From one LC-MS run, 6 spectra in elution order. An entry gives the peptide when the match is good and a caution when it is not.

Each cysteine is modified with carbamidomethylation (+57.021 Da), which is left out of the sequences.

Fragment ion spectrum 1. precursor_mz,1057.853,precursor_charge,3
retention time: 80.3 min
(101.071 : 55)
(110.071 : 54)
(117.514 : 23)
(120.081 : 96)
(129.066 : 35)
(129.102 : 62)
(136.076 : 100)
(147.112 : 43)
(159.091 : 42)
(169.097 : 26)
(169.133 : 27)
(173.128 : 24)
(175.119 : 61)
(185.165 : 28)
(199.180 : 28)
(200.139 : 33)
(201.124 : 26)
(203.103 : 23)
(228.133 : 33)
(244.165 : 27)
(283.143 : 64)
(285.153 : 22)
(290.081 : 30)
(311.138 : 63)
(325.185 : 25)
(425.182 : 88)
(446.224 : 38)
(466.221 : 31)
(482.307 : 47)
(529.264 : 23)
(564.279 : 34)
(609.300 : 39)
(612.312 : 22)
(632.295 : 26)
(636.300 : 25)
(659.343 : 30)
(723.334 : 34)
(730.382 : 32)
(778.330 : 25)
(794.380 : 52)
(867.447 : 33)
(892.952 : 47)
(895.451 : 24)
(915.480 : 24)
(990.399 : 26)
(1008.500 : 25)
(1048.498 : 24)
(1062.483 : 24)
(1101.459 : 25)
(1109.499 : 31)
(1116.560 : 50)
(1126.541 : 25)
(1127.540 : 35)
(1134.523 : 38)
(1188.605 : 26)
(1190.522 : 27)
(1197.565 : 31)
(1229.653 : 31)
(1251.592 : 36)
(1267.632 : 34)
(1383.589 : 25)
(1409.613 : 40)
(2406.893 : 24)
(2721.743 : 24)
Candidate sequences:
1) YFNLASQGGHILAFYNLAQMHASGTGVM[+15.9949]R with an M+1 precursor - 0.85
Molecular formula: C141H212N40O40S2; Backbone bonds with an ion: 9 of 28; Measured neutral mass: 3170.537 Da (M+1 peak)
Annotated peaks:
(101.071 : 55) [Q immonium]
(110.071 : 54) [H immonium]
(117.514 : 23) [?]
(120.081 : 96) [F immonium]
(129.066 : 35) [?]
(129.102 : 62) [?]
(136.076 : 100) [Y immonium]
(147.112 : 43) [?]
(159.091 : 42) [?]
(169.097 : 26) [?]
(169.133 : 27) [?]
(173.128 : 24) [?]
(175.119 : 61) [y1]
(185.165 : 28) [?]
(199.180 : 28) [?]
(200.139 : 33) [?]
(201.124 : 26) [?]
(203.103 : 23) [?]
(228.133 : 33) [?]
(244.165 : 27) [?]
(283.143 : 64) [a2]
(285.153 : 22) [?]
(290.081 : 30) [?]
(311.138 : 63) [b2]
(325.185 : 25) [?]
(425.182 : 88) [b3]
(446.224 : 38) [?]
(466.221 : 31) [y9^2]
(482.307 : 47) [?]
(529.264 : 23) [?]
(564.279 : 34) [?]
(609.300 : 39) [b5]
(612.312 : 22) [?]
(632.295 : 26) [?]
(636.300 : 25) [?]
(659.343 : 30) [y7-CH4SO]
(723.334 : 34) [y7]
(730.382 : 32) [y8-CH4SO]
(778.330 : 25) [?]
(794.380 : 52) [y8]
(867.447 : 33) [?]
(892.952 : 47) [?]
(895.451 : 24) [?]
(915.480 : 24) [?]
(990.399 : 26) [?]
(1008.500 : 25) [?]
(1048.498 : 24) [?]
(1062.483 : 24) [y10]
(1101.459 : 25) [?]
(1109.499 : 31) [?]
(1116.560 : 50) [?]
(1126.541 : 25) [y11-CH4SO]
(1127.540 : 35) [y11-CH4SO isotope]
(1134.523 : 38) [?]
(1188.605 : 26) [?]
(1190.522 : 27) [y11]
(1197.565 : 31) [?]
(1229.653 : 31) [?]
(1251.592 : 36) [?]
(1267.632 : 34) [?]
(1383.589 : 25) [?]
(1409.613 : 40) [?]
(2406.893 : 24) [?]
(2721.743 : 24) [?]

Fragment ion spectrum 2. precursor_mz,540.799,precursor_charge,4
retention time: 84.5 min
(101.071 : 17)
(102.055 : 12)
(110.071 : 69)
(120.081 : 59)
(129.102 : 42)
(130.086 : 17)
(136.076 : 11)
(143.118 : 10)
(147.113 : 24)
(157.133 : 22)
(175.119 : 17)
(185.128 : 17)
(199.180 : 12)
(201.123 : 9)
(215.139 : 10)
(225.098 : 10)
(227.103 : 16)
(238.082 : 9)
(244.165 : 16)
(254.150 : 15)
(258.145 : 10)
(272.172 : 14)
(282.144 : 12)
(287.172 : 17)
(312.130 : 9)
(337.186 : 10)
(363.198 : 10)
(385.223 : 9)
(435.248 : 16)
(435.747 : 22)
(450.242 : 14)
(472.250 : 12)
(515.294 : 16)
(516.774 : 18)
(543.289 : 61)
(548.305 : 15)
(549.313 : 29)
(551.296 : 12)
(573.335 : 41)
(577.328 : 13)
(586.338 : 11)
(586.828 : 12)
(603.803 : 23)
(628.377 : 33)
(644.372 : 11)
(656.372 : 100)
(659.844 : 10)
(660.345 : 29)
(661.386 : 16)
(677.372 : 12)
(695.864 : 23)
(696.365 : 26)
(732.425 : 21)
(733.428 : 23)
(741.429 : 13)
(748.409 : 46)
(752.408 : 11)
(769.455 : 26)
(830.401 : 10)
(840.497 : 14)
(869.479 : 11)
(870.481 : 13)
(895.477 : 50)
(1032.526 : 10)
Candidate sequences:
1) RLDSALLALSSHFAQVQFR with an M+1 precursor - 0.99
Molecular formula: C97H155N29O27; Backbone bonds with an ion: 14 of 18; Measured neutral mass: 2159.167 Da (M+1 peak)
Annotated peaks:
(101.071 : 17) [Q immonium]
(102.055 : 12) [?]
(110.071 : 69) [H immonium]
(120.081 : 59) [F immonium]
(129.102 : 42) [?]
(130.086 : 17) [?]
(136.076 : 11) [?]
(143.118 : 10) [?]
(147.113 : 24) [?]
(157.133 : 22) [int. AL-CO]
(175.119 : 17) [y1]
(185.128 : 17) [int. AL]
(199.180 : 12) [?]
(201.123 : 9) [int. LS]
(215.139 : 10) [?]
(225.098 : 10) [int. SH]
(227.103 : 16) [?]
(238.082 : 9) [?]
(244.165 : 16) [?]
(254.150 : 15) [?]
(258.145 : 10) [?]
(272.172 : 14) [?]
(282.144 : 12) [?]
(287.172 : 17) [?]
(312.130 : 9) [int. SSH]
(337.186 : 10) [?]
(363.198 : 10) [?]
(385.223 : 9) [b3]
(435.248 : 16) [?]
(435.747 : 22) [?]
(450.242 : 14) [y3]
(472.250 : 12) [b4]
(515.294 : 16) [a5]
(516.774 : 18) [y8^2]
(543.289 : 61) [b5]
(548.305 : 15) [?]
(549.313 : 29) [y4]
(551.296 : 12) [?]
(573.335 : 41) [?]
(577.328 : 13) [?]
(586.338 : 11) [?]
(586.828 : 12) [?]
(603.803 : 23) [y10^2]
(628.377 : 33) [a6]
(644.372 : 11) [?]
(656.372 : 100) [b6]
(659.844 : 10) [?]
(660.345 : 29) [y11^2]
(661.386 : 16) [?]
(677.372 : 12) [y5]
(695.864 : 23) [y12^2]
(696.365 : 26) [y12^2 isotope]
(732.425 : 21) [?]
(733.428 : 23) [?]
(741.429 : 13) [?]
(748.409 : 46) [y6]
(752.408 : 11) [y13^2]
(769.455 : 26) [b7]
(830.401 : 10) [?]
(840.497 : 14) [b8]
(869.479 : 11) [?]
(870.481 : 13) [?]
(895.477 : 50) [y7]
(1032.526 : 10) [?]

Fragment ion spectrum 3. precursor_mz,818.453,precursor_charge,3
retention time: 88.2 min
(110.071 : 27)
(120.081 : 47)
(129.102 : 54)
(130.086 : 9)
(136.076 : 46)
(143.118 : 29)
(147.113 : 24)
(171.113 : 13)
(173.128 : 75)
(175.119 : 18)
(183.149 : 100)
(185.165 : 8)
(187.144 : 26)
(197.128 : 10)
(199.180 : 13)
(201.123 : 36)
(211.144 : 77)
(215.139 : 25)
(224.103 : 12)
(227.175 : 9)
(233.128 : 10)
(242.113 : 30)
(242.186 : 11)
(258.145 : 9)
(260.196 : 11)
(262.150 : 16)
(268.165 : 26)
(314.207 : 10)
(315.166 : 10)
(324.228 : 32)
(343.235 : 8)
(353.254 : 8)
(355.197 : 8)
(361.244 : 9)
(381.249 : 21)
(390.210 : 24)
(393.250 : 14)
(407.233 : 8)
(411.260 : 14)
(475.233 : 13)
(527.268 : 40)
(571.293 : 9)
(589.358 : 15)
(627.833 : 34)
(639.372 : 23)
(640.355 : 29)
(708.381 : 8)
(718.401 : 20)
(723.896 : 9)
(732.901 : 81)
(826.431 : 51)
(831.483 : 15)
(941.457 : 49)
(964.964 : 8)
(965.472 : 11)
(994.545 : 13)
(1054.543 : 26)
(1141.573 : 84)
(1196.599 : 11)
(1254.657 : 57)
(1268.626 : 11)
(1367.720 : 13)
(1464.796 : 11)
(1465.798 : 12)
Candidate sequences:
1) FLCALGRGIPILSLDWLHQSR with an M+1 precursor - 0.99
Molecular formula: C112H178N32O28S; Backbone bonds with an ion: 11 of 20; Measured neutral mass: 2452.337 Da (M+1 peak)
Annotated peaks:
(110.071 : 27) [H immonium]
(120.081 : 47) [F immonium]
(129.102 : 54) [?]
(130.086 : 9) [?]
(136.076 : 46) [?]
(143.118 : 29) [?]
(147.113 : 24) [?]
(171.113 : 13) [?]
(173.128 : 75) [?]
(175.119 : 18) [y1]
(183.149 : 100) [?]
(185.165 : 8) [?]
(187.144 : 26) [?]
(197.128 : 10) [?]
(199.180 : 13) [?]
(201.123 : 36) [?]
(211.144 : 77) [?]
(215.139 : 25) [?]
(224.103 : 12) [?]
(227.175 : 9) [?]
(233.128 : 10) [?]
(242.113 : 30) [?]
(242.186 : 11) [?]
(258.145 : 9) [?]
(260.196 : 11) [?]
(262.150 : 16) [y2]
(268.165 : 26) [int. GIP]
(314.207 : 10) [int. ILS]
(315.166 : 10) [?]
(324.228 : 32) [int. IPI]
(343.235 : 8) [?]
(353.254 : 8) [?]
(355.197 : 8) [?]
(361.244 : 9) [?]
(381.249 : 21) [int. GIPI]
(390.210 : 24) [y3]
(393.250 : 14) [?]
(407.233 : 8) [?]
(411.260 : 14) [int. PILS]
(475.233 : 13) [?]
(527.268 : 40) [y4]
(571.293 : 9) [y9^2]
(589.358 : 15) [?]
(627.833 : 34) [y10^2]
(639.372 : 23) [int. PILSLD]
(640.355 : 29) [y5]
(708.381 : 8) [?]
(718.401 : 20) [?]
(723.896 : 9) [y12-H2O^2]
(732.901 : 81) [y12^2]
(826.431 : 51) [y6]
(831.483 : 15) [?]
(941.457 : 49) [y7]
(964.964 : 8) [?]
(965.472 : 11) [?]
(994.545 : 13) [?]
(1054.543 : 26) [y8]
(1141.573 : 84) [y9]
(1196.599 : 11) [?]
(1254.657 : 57) [y10]
(1268.626 : 11) [?]
(1367.720 : 13) [?]
(1464.796 : 11) [y12]
(1465.798 : 12) [y12 isotope]

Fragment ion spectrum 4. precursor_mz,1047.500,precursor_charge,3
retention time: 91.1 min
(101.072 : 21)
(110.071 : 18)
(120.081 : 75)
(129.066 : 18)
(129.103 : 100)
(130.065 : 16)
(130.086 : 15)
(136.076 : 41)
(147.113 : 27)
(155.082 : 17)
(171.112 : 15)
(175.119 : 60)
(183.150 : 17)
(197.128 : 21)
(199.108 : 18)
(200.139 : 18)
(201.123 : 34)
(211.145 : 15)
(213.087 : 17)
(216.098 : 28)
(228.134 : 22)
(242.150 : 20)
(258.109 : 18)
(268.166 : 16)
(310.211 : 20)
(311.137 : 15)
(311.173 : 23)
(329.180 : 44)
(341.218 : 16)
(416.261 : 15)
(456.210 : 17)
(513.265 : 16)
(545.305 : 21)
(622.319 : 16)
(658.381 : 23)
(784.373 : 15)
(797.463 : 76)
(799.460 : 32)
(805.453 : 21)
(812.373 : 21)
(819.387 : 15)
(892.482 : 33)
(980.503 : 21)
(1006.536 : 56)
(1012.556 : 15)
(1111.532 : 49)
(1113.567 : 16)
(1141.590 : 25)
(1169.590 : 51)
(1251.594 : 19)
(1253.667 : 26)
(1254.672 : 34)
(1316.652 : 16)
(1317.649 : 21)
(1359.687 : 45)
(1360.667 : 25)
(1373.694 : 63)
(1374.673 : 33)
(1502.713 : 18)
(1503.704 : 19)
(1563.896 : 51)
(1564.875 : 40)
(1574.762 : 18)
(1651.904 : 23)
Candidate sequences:
1) GNKPDFHLAMPTEQAEGFYNSFLEQLR with an M+1 precursor - 0.60
Measured neutral mass: 3139.478 Da (M+1 peak)
Annotated peaks:
(101.072 : 21) [Q immonium]
(110.071 : 18) [H immonium]
(120.081 : 75) [F immonium]
(129.066 : 18) [?]
(129.103 : 100) [?]
(130.065 : 16) [?]
(130.086 : 15) [?]
(136.076 : 41) [Y immonium]
(147.113 : 27) [?]
(155.082 : 17) [?]
(171.112 : 15) [?]
(175.119 : 60) [y1]
(183.150 : 17) [?]
(197.128 : 21) [?]
(199.108 : 18) [?]
(200.139 : 18) [?]
(201.123 : 34) [?]
(211.145 : 15) [?]
(213.087 : 17) [?]
(216.098 : 28) [?]
(228.134 : 22) [?]
(242.150 : 20) [?]
(258.109 : 18) [int. AEG]
(268.166 : 16) [?]
(310.211 : 20) [?]
(311.137 : 15) [?]
(311.173 : 23) [?]
(329.180 : 44) [?]
(341.218 : 16) [?]
(416.261 : 15) [y3]
(456.210 : 17) [int. PTEQ]
(513.265 : 16) [?]
(545.305 : 21) [y4]
(622.319 : 16) [?]
(658.381 : 23) [y5]
(784.373 : 15) [?]
(797.463 : 76) [?]
(799.460 : 32) [?]
(805.453 : 21) [y6]
(812.373 : 21) [?]
(819.387 : 15) [b15^2]
(892.482 : 33) [y7]
(980.503 : 21) [b9]
(1006.536 : 56) [y8]
(1012.556 : 15) [?]
(1111.532 : 49) [b10]
(1113.567 : 16) [?]
(1141.590 : 25) [?]
(1169.590 : 51) [y9]
(1251.594 : 19) [?]
(1253.667 : 26) [?]
(1254.672 : 34) [?]
(1316.652 : 16) [y10]
(1317.649 : 21) [y10 isotope]
(1359.687 : 45) [?]
(1360.667 : 25) [?]
(1373.694 : 63) [y11]
(1374.673 : 33) [?]
(1502.713 : 18) [y12]
(1503.704 : 19) [y12 isotope]
(1563.896 : 51) [?]
(1564.875 : 40) [?]
(1574.762 : 18) [?]
(1651.904 : 23) [?]

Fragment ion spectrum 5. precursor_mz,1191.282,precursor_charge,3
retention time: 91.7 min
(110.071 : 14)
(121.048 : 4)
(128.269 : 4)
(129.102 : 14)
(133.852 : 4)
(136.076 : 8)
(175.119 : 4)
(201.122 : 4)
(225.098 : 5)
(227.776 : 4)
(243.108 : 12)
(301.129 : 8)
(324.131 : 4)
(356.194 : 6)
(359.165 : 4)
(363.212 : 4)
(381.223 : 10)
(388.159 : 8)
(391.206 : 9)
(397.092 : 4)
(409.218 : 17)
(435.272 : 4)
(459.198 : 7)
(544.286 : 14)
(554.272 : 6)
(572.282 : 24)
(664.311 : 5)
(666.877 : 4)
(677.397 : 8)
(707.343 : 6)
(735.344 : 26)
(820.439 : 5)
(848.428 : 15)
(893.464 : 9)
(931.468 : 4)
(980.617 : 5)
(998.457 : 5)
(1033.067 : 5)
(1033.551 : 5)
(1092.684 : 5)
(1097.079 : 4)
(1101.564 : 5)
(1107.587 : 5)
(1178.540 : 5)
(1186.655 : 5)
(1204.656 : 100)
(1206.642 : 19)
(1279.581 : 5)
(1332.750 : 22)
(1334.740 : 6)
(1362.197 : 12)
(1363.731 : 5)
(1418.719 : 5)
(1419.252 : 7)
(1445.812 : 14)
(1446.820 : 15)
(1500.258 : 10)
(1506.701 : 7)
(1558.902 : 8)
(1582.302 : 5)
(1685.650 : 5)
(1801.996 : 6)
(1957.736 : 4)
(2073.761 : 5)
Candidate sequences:
1) IASHYYITNDTVQTYN[+0.9840]QLLKPTLSEIELFR - 0.80
2) IASHYYITNDTVQTYNQ[+0.9840]LLKPTLSEIELFR - 0.15
Measured neutral mass: 3570.824 Da
Annotated peaks for the leading candidate:
(110.071 : 14) [H immonium]
(121.048 : 4) [?]
(128.269 : 4) [?]
(129.102 : 14) [?]
(133.852 : 4) [?]
(136.076 : 8) [Y immonium]
(175.119 : 4) [y1]
(201.122 : 4) [int. TV]
(225.098 : 5) [int. SH]
(227.776 : 4) [?]
(243.108 : 12) [?]
(301.129 : 8) [int. HY]
(324.131 : 4) [?]
(356.194 : 6) [?]
(359.165 : 4) [b6-H2O^2]
(363.212 : 4) [?]
(381.223 : 10) [a4]
(388.159 : 8) [int. SHY]
(391.206 : 9) [b4-H2O]
(397.092 : 4) [?]
(409.218 : 17) [b4]
(435.272 : 4) [y3]
(459.198 : 7) [int. ASHY]
(544.286 : 14) [a5]
(554.272 : 6) [b5-H2O]
(572.282 : 24) [b5]
(664.311 : 5) [?]
(666.877 : 4) [y11^2]
(677.397 : 8) [y5]
(707.343 : 6) [a6]
(735.344 : 26) [b6]
(820.439 : 5) [?]
(848.428 : 15) [b7]
(893.464 : 9) [y7]
(931.468 : 4) [b8-H2O]
(980.617 : 5) [?]
(998.457 : 5) [b17-H2O^2]
(1033.067 : 5) [?]
(1033.551 : 5) [y17^2]
(1092.684 : 5) [?]
(1097.079 : 4) [?]
(1101.564 : 5) [?]
(1107.587 : 5) [y9]
(1178.540 : 5) [b10]
(1186.655 : 5) [y10-H2O]
(1204.656 : 100) [y10]
(1206.642 : 19) [?]
(1279.581 : 5) [b11]
(1332.750 : 22) [y11]
(1334.740 : 6) [?]
(1362.197 : 12) [?]
(1363.731 : 5) [?]
(1418.719 : 5) [?]
(1419.252 : 7) [y24^2]
(1445.812 : 14) [y12]
(1446.820 : 15) [y12 isotope]
(1500.258 : 10) [?]
(1506.701 : 7) [b13]
(1558.902 : 8) [y13]
(1582.302 : 5) [y26^2]
(1685.650 : 5) [?]
(1801.996 : 6) [y15]
(1957.736 : 4) [?]
(2073.761 : 5) [?]

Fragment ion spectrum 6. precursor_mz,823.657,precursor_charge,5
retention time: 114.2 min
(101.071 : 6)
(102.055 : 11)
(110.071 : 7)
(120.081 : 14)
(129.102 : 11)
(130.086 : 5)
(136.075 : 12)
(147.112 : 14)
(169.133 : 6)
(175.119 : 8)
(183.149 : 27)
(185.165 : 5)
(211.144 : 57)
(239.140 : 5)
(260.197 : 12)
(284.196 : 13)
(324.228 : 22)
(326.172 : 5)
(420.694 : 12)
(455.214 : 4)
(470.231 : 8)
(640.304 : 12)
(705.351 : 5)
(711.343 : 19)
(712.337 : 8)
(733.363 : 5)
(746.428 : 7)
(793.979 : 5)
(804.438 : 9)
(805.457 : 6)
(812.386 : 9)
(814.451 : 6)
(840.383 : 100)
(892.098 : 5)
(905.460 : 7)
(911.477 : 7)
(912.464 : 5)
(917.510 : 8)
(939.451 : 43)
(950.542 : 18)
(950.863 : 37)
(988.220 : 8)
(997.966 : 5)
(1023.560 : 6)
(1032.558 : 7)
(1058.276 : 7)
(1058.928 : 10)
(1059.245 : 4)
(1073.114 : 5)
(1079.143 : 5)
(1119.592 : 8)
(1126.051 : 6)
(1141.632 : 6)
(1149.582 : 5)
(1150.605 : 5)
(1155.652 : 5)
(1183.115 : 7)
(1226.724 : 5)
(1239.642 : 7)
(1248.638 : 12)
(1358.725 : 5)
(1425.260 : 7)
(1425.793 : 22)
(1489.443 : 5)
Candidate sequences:
1) RPEEAGAEVPLLPLDELHVLAEQLHQADLEQALLLLK with an M+3 precursor - 0.90
Molecular formula: C185H304N48O57; Backbone bonds with an ion: 12 of 36; Measured neutral mass: 4113.249 Da (M+3 peak)
Annotated peaks:
(101.071 : 6) [Q immonium]
(102.055 : 11) [E immonium]
(110.071 : 7) [H immonium]
(120.081 : 14) [?]
(129.102 : 11) [y1-H2O]
(130.086 : 5) [y1-NH3]
(136.075 : 12) [?]
(147.112 : 14) [y1]
(169.133 : 6) [?]
(175.119 : 8) [?]
(183.149 : 27) [?]
(185.165 : 5) [?]
(211.144 : 57) [?]
(239.140 : 5) [?]
(260.197 : 12) [y2]
(284.196 : 13) [int. VLA]
(324.228 : 22) [int. PLL]
(326.172 : 5) [int. EVP]
(420.694 : 12) [b8^2]
(455.214 : 4) [int. PLDE]
(470.231 : 8) [b9^2]
(640.304 : 12) [b6]
(705.351 : 5) [int. PLDELH]
(711.343 : 19) [b7]
(712.337 : 8) [?]
(733.363 : 5) [?]
(746.428 : 7) [y13^2]
(793.979 : 5) [y14-H2O^2]
(804.438 : 9) [?]
(805.457 : 6) [?]
(812.386 : 9) [a8]
(814.451 : 6) [?]
(840.383 : 100) [b8]
(892.098 : 5) [?]
(905.460 : 7) [?]
(911.477 : 7) [?]
(912.464 : 5) [?]
(917.510 : 8) [?]
(939.451 : 43) [b9]
(950.542 : 18) [y25^3]
(950.863 : 37) [?]
(988.220 : 8) [y26^3]
(997.966 : 5) [?]
(1023.560 : 6) [?]
(1032.558 : 7) [?]
(1058.276 : 7) [y28^3]
(1058.928 : 10) [?]
(1059.245 : 4) [?]
(1073.114 : 5) [y19^2]
(1079.143 : 5) [?]
(1119.592 : 8) [?]
(1126.051 : 6) [?]
(1141.632 : 6) [y20^2]
(1149.582 : 5) [b11]
(1150.605 : 5) [?]
(1155.652 : 5) [?]
(1183.115 : 7) [?]
(1226.724 : 5) [y11]
(1239.642 : 7) [?]
(1248.638 : 12) [?]
(1358.725 : 5) [?]
(1425.260 : 7) [?]
(1425.793 : 22) [?]
(1489.443 : 5) [?]

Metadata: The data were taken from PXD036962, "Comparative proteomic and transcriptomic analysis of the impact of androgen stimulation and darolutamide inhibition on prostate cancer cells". Organism of origin: Homo sapiens. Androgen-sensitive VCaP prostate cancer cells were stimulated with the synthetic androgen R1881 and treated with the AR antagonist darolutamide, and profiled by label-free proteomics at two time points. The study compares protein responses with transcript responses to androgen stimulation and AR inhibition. Experimental condition: strain: VCaP; material: prostate cancer cell line. Peptides were produced with trypsin as the protease. The fragmentation method was HCD, and the measurements were made on Q Exactive Plus.